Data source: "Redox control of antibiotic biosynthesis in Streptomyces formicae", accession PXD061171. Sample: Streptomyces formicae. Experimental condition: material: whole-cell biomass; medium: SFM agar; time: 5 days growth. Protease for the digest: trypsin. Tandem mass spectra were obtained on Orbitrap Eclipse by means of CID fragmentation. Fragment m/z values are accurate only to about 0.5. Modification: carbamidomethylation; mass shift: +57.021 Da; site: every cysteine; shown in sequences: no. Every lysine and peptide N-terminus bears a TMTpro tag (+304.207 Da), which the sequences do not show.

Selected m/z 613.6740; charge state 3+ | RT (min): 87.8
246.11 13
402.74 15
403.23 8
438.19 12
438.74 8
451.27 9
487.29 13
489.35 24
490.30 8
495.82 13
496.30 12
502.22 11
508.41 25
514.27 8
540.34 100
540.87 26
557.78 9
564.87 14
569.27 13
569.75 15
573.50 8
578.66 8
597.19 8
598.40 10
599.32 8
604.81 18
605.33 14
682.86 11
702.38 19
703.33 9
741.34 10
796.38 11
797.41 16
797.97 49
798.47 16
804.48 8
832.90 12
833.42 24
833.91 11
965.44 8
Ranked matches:
1. AIPFAADFSQQIAR, 90%
Modified residues: only the fixed ones; Explained intensity: 30%; Bonds covered: 8 of 13; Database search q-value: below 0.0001; Order not shown by the fragments: A1-I2, P3-A5, A6-D7, S9-Q10
Annotation: 246.11 -> y2, 487.29 -> y4, 489.35 -> b2, 490.30 -> b2 isotope, 495.82 -> b7^2+, 569.75 -> b8^2+, 597.19 -> y5-H2O, 598.40 -> y5-NH3, 702.38 -> y6, 703.33 -> y6 isotope, 741.34 -> b11^2+, 797.41 -> b12^2+, 804.48 -> b5, 833.42 -> b13^2+